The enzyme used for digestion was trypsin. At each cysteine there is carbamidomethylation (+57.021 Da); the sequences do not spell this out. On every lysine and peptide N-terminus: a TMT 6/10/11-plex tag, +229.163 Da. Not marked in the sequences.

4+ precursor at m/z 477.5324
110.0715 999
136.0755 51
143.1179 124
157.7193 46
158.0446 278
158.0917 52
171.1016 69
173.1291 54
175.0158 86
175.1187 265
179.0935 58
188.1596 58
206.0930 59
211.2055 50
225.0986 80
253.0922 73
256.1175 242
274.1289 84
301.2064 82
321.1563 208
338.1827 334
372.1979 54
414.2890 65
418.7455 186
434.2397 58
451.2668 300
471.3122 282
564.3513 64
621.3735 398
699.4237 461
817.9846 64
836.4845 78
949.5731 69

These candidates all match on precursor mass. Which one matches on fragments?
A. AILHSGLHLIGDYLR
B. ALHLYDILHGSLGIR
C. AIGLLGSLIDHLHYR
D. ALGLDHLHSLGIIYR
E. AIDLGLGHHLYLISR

D
The number of matched b and y ions is 4 for A, 3 for B, 5 for C, 12 for D and 5 for E.

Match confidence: 0.99
Peak annotations:
175.1187	y(1)
338.1827	y(2)
451.2668	y(3)
564.3513	y(4)
621.3735	y(5)
301.2064	b(1)
414.2890	b(2)
471.3122	b(3)
699.4237	b(5)
836.4845	b(6)
418.7455	b(6)^2+
949.5731	b(7)
158.0917	y(1)-17
321.1563	y(2)-17
434.2397	y(3)-17
225.0986	int HS
253.0922	int DH
110.0715	immonium H
136.0755	immonium Y